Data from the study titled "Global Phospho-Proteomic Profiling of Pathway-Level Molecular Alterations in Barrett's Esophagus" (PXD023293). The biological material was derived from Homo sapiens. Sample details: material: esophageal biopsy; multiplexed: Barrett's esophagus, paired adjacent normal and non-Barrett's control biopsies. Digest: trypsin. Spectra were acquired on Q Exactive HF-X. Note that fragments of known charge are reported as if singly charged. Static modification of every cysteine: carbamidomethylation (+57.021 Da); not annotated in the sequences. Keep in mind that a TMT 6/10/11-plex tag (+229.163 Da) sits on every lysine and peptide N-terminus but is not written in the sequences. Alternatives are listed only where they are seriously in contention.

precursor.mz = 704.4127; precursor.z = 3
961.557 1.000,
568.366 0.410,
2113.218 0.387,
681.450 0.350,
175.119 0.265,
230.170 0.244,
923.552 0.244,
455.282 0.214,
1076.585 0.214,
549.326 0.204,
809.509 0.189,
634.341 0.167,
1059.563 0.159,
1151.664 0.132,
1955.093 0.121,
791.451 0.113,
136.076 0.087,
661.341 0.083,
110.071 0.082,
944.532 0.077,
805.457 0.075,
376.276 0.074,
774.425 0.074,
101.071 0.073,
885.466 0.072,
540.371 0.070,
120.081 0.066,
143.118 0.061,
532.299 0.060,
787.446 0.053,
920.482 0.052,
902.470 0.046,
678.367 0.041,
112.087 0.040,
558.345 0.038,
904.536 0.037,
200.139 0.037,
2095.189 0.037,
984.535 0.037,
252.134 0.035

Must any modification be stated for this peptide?
None.

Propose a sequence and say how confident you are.
PQLLQNINGIIEAFRR (0.99)

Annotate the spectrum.
175.119 y1, 549.326 y4, 678.367 y5, 791.451 y6, 904.536 y7, 961.557 y8, 455.282 b2, 568.366 b3, 681.450 b4, 809.509 b5, 923.552 b6, 532.299 y4-NH3, 661.341 y5-NH3, 774.425 y6-NH3, 944.532 y8-NH3, 540.371 a3, 101.071 imm Q, 112.087 imm R-NH3, 120.081 imm F, 230.170 whole tag

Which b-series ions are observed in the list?
b2, b3, b4, b5 and b6.